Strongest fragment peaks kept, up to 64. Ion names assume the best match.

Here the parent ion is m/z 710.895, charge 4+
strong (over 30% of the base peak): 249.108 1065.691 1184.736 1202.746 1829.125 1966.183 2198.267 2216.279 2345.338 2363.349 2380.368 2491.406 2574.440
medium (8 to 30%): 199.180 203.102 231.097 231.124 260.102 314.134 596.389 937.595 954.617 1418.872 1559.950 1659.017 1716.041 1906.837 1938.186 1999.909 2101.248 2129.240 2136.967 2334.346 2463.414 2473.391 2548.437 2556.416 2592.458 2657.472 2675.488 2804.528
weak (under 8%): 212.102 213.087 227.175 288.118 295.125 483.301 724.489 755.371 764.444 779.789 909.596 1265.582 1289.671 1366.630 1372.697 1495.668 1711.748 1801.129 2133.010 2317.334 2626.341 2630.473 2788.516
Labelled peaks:
| m/z | ion |
|---|---|
| 249.108 | y2 +TE |
| 483.301 | b4 |
| 596.389 | b5 +L |
| 724.489 | b6 +K |
| 937.595 | b8 +NV |
| 1065.691 | b9 +K |
| 1202.746 | b10 +H |
| 1559.950 | b13 +PFL |
| 1659.017 | b14 +V |
| 1716.041 | b15 +G |
| 1829.125 | b16 +L |
| 1966.183 | b17 +H |
| 2129.240 | b18 +Y |
| 2216.279 | b19 +S |
| 2363.349 | b20 +F |
| 2491.406 | b21 +Q |
| 2592.458 | b22 +T |
| 231.097 | y2-H2O |
| 1184.736 | b10-H2O |
| 2198.267 | b19-H2O |
| 2345.338 | b20-H2O |
| 2473.391 | b21-H2O |
| 2574.440 | b22-H2O |
| 2675.488 | b23-H2O |
| 909.596 | a8 |
| 1801.129 | a16 |
| 1938.186 | a17 |
| 2101.248 | a18 |
| 2463.414 | a21 |
| 199.180 | int(LL-CO) |
| 203.102 | int(TT) |
| 227.175 | int(LL) |
Candidate: RNVLLKNVKHPFLVGLHYSFQTTE
Confidence in the match: almost certain, 99%
Other possibilities: none
Modified residues: none | Theoretical neutral mass: 2839.5497 Da | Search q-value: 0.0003 | Precursor neutral mass: 2839.551 Da

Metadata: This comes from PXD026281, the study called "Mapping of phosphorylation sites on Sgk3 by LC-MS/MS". Species sampled: Homo sapiens. Sample conditions: strain: HEK 293T cells (expression host); material: purified recombinant Sgk3 protein; extract: GluC digest. The protease here was Glu-C. Data acquired on Q Exactive. Processing: isotope clusters collapsed and converted to charge 1; other peaks left as measured.